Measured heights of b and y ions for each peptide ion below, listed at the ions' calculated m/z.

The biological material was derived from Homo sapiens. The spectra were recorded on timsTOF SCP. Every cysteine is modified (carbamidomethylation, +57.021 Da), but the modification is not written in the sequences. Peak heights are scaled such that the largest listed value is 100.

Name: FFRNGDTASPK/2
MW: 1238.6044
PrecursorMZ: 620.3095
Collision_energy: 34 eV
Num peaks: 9
331.198 94 y3
402.235 69 y4
503.282 65 y5
565.288 100 b4
737.337 91 b6
789.374 52 y8
909.421 57 b8
945.475 49 y9
996.453 71 b9

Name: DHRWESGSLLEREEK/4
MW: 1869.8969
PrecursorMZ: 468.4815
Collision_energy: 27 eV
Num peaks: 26
253.093 28 b2
298.140 41 b4 2+
345.674 43 y5 2+
362.662 71 b5 2+
402.217 52 y6 2+
405.198 22 y3
406.178 51 b6 2+
409.194 56 b3
434.688 32 b7 2+
458.759 36 y7 2+
478.204 100 b8 2+
502.275 63 y8 2+
530.785 62 y9 2+
534.747 47 b9 2+
561.299 27 y4
574.301 34 y10 2+
595.274 58 b4
638.823 22 y11 2+
690.342 26 y5
724.316 21 b5
803.426 20 y6
868.370 12 b7
916.510 41 y7
955.402 34 b8
1003.542 25 y8
1068.486 29 b9

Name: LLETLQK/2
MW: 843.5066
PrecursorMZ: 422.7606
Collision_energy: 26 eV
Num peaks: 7
275.171 75 y2
356.218 64 b3
457.266 65 b4
489.303 99 y4
570.350 31 b5
618.346 75 y5
731.430 100 y6

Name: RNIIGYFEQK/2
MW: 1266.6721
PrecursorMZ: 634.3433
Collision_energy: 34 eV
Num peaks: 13
275.171 100 y2
384.235 70 b3
404.214 78 y3
497.319 75 b4
551.282 71 y4
554.341 87 b5
717.404 81 b6
771.367 56 y6
864.473 58 b7
884.451 53 y7
993.515 87 b8
1111.578 37 y9
1121.574 85 b9

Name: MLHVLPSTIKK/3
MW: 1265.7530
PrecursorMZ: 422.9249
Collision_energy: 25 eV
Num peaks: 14
275.208 35 y2
337.216 46 y6 2+
346.202 26 b6 2+
382.191 100 b3
388.292 47 y3
481.259 48 b4
489.340 60 y4
511.821 32 y9 2+
568.364 50 y10 2+
576.372 55 y5
594.343 37 b5
673.424 43 y6
786.508 35 y7
885.577 26 y8

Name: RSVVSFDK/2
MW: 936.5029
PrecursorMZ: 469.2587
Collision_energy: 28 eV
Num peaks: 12
244.140 8 b2
262.140 38 y2
343.209 25 b3
409.208 33 y3
442.277 50 b4
496.240 54 y4
529.309 100 b5
595.309 36 y5
676.378 84 b6
694.377 16 y6
781.409 16 y7
791.405 71 b7